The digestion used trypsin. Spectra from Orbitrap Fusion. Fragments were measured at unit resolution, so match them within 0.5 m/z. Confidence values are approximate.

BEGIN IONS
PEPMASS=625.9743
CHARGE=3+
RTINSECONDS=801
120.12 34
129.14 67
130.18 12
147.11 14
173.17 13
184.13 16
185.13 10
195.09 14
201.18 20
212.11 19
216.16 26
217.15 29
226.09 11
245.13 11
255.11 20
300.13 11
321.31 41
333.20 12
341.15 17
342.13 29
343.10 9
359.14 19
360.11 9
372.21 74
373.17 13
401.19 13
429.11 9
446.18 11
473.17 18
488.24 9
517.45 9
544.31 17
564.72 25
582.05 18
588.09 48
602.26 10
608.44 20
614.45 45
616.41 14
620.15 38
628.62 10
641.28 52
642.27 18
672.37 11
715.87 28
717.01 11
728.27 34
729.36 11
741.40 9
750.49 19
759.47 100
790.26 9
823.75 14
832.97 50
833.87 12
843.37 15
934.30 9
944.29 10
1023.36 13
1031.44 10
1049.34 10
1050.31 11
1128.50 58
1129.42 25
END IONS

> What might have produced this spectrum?
NPFSSSKPSTDSPATPGAK
Assignment confidence: 0.99
Other candidates: n/a

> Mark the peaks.
y1 (147.11), y4 (372.21), y6 (544.31), y7 (641.28), y7^2+ (321.31), y8 (728.27), y9 (843.37), y10 (944.29), y11 (1031.44), y12 (1128.50), y12^2+ (564.72), y14^2+ (672.37), y15^2+ (715.87), y16^2+ (759.47), y17^2+ (832.97), y18^3+ (588.09), b2 (212.11), b3 (359.14), b4 (446.18), b10^2+ (517.45), y1-18 (129.14), y16-18^2+ (750.49), b3-18 (341.15), b3-17 (342.13), b4-17 (429.11), b6-18 (602.26), a2 (184.13), y5 or y10^2+ (473.17), imm F (120.12), y4 iso1 (373.17), y7 iso1 (642.27), y8 iso1 (729.36), y12 iso1 (1129.42)

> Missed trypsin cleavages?
No missed sites.